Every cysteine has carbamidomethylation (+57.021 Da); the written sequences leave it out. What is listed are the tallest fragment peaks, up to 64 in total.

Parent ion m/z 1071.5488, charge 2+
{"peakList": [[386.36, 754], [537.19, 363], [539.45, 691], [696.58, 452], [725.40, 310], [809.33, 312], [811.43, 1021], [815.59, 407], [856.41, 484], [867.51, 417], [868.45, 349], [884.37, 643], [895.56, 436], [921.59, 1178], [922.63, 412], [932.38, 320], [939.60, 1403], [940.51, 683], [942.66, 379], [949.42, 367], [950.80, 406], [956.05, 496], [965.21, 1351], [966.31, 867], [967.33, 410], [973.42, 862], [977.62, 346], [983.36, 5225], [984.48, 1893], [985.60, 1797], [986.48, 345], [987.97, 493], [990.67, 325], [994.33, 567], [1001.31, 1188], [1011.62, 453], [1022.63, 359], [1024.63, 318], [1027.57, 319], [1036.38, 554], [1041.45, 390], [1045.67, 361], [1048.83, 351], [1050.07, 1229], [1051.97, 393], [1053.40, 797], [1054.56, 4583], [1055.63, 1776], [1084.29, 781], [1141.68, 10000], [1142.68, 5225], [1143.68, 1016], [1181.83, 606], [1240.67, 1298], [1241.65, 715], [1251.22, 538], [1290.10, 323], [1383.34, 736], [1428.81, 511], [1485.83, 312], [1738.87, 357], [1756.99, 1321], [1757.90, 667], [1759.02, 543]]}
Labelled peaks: y4+ = 386.36, y12+ = 1141.68, y13+ = 1240.67, y15+ = 1428.81, b10+ = 1001.31, b15+ = 1485.83, b18+ = 1756.99, b9-H2O+ = 884.37, b10-H2O+ = 983.36, b18-H2O+ = 1738.87, y10+ or a10+ = 973.42, b10-H2O+ 13C = 984.48, y12+ 13C = 1142.68, y13+ 13C = 1241.65, b18+ 13C = 1757.90
Assignment: ATPATEE(me)STVPATQSSALPAAK - very weak, 20%; ATPATE(me)ESTVPATQSSALPAAK - very weak, 20%
The peaks do not settle the modification site.

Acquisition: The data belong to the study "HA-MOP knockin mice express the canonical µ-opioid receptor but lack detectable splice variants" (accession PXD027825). In terms of species, the sample is from Mus musculus. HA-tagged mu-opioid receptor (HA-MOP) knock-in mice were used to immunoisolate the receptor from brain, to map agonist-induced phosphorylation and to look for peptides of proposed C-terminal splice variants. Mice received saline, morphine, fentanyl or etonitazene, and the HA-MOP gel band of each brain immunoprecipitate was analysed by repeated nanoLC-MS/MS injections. Proteolysis: trypsin. Acquired on LTQ Orbitrap Velos with CID. Expect fragment mass errors of up to 0.5 m/z.